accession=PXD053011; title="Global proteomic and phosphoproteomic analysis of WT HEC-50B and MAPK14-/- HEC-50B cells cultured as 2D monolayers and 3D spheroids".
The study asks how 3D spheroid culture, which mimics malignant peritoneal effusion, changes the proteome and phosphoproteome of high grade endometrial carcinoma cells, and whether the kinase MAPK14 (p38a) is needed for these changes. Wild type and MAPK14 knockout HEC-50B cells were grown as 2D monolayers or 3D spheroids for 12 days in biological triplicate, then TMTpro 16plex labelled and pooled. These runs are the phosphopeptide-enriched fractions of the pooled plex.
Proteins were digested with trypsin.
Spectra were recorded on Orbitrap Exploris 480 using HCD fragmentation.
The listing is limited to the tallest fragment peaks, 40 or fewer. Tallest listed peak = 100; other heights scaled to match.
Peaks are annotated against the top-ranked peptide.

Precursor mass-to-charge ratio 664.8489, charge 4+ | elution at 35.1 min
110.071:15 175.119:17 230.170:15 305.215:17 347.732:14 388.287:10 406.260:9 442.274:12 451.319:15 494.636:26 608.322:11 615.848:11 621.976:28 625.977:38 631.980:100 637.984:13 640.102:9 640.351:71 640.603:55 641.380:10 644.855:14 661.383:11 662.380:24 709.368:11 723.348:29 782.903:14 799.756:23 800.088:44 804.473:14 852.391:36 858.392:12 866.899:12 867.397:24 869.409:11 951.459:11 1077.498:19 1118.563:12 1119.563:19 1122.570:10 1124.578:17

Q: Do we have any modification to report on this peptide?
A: Yes, the following: a TMTpro tag on the N-terminus, phosphorylation on S8, a TMTpro tag on K10 and a TMTpro tag on K15.

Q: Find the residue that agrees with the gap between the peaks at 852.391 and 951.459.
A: A gap of 99.068 fits valine (V), residue mass 99.068.

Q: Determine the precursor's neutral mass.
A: The neutral mass is 2655.366 Da, from (m/z − 1.00728) × 4.

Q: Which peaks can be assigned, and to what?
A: 305.215 = intact tag | 347.732 = y3(2+) | 406.260 = b1 | 451.319 = y1 | 494.636 = y7(3+) | 608.322 = b3 | 640.351 = prec-H3PO4(4+) | 640.603 = prec-H3PO4(4+)+i | 723.348 = b4 | 804.473 = y9-H3PO4(2+) | 852.391 = b5 | 951.459 = b6 | 1077.498 = b8-H3PO4

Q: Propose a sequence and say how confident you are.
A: [+304.2071]-TSDDEVGS[+79.9663]PK[+304.2071]EESRK[+304.2071] (confidence 0.95)

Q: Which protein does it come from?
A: Aftiphilin (AFTPH, Q6ULP2), residues 375 to 389.